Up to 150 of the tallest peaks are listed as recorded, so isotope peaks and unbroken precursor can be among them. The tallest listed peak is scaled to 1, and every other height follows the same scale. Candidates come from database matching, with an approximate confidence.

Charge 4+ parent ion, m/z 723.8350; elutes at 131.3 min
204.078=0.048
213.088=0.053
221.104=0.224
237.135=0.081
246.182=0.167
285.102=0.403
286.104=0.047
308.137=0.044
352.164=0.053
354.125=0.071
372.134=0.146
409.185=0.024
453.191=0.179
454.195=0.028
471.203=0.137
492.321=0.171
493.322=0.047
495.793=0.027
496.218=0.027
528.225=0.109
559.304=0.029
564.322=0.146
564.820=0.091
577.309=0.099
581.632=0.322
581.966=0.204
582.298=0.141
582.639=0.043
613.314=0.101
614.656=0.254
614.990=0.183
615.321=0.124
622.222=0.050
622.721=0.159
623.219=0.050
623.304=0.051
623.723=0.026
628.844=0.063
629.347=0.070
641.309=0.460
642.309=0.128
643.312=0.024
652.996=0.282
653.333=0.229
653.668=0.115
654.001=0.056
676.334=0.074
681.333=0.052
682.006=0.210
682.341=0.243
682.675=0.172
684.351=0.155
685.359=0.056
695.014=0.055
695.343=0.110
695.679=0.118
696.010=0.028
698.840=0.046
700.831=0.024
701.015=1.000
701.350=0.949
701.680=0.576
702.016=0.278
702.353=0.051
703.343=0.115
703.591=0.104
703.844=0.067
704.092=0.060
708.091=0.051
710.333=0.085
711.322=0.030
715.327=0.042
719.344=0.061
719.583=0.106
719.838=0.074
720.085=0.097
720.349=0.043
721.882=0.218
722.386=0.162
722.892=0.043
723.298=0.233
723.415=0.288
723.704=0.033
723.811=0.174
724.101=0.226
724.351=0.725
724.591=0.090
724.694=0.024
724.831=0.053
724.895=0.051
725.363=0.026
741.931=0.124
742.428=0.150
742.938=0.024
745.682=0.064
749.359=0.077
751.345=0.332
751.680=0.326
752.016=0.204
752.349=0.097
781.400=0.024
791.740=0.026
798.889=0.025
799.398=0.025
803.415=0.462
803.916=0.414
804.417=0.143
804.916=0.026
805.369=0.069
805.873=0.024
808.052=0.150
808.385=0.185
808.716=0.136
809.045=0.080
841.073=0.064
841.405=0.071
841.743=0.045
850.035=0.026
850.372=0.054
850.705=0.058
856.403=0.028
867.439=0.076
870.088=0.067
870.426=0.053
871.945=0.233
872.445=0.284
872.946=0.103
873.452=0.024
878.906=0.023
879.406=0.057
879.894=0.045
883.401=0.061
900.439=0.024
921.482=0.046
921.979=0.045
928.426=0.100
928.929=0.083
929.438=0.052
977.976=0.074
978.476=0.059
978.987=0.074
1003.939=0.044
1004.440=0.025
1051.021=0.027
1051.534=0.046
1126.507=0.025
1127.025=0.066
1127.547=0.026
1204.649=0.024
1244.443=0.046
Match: M[Oxidation]HSVGIC[Trioxidation]GSDVHYWEHGRIGDFVVK (80%); else MH[Oxidation]SVGIC[Trioxidation]GSDVHYWEHGRIGDFVVK (10%)
Too few site-determining ions to place the modification firmly.
Protein match: Sorbitol dehydrogenase (Sord, Q64442) | Position in protein: 39-63 | Taxon: Mus musculus | Measured neutral mass: 2891.311 Da
Identified fragments, taking the likeliest candidate: 246.182 y2, 492.321 y4, 495.793 y9^2+, 564.322 y10^2+, 628.844 y11^2+, 721.882 y12^2+, 803.415 y13^2+, 871.945 y14^2+, 581.632 y14^3+, 921.482 y15^2+, 614.656 y15^3+, 652.996 y16^3+, 682.006 y17^3+, 1051.021 y18^2+, 701.015 y18^3+, 1126.507 y19^2+, 751.345 y19^3+, 808.052 y21^3+, 841.073 y22^3+, 870.088 y23^3+, 285.102 b2, 372.134 b3, 471.203 b4, 528.225 b5, 641.309 b6, 850.035 b22^3+, 221.104 b2-CH4SO, 308.137 b3-CH4SO, 354.125 b3-H2O, 453.191 b4-H2O, 577.309 b6-CH4SO, 623.304 b6-H2O, 613.314 a6, 719.583 precursor-NH3^4+, 237.135 int. VH, 352.164 int. DVH, 286.104 b2 isotope, 454.195 b4-H2O isotope, 493.322 y4 isotope, 564.820 y10^2+ isotope, 581.966 y14^3+ isotope, 582.298 y14^3+ 2nd isotope, 614.990 y15^3+ isotope, 615.321 y15^3+ 2nd isotope, 629.347 y11^2+ isotope, 642.309 b6 isotope, 643.312 b6 2nd isotope, 653.333 y16^3+ isotope, 653.668 y16^3+ 2nd isotope, 654.001 y16^3+ 3rd isotope, 682.341 y17^3+ isotope, 682.675 y17^3+ 2nd isotope, 701.350 y18^3+ isotope, 701.680 y18^3+ 2nd isotope, 702.016 y18^3+ 3rd isotope, 719.838 precursor-NH3^4+ isotope, 720.085 precursor-NH3^4+ 2nd isotope, 722.386 y12^2+ isotope, 722.892 y12^2+ 2nd isotope, 751.680 y19^3+ isotope, 752.016 y19^3+ 2nd isotope, 752.349 y19^3+ 3rd isotope, 803.916 y13^2+ isotope, 804.417 y13^2+ 2nd isotope, 804.916 y13^2+ 3rd isotope, 808.385 y21^3+ isotope, 808.716 y21^3+ 2nd isotope, 809.045 y21^3+ 3rd isotope, 841.405 y22^3+ isotope, 841.743 y22^3+ 2nd isotope, 850.372 b22^3+ isotope, 850.705 b22^3+ 2nd isotope, 870.426 y23^3+ isotope, 872.445 y14^2+ isotope, 872.946 y14^2+ 2nd isotope, 873.452 y14^2+ 3rd isotope, 921.979 y15^2+ isotope

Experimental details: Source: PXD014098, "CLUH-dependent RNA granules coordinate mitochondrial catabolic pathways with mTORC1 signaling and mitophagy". The analysed material came from Mus musculus. The sample: material: primary hepatocytes; genotype: liver-specific Cluh knockout. Proteins were cut into peptides with trypsin. Mass spectrometer: Q Exactive. Fragmentation method: HCD.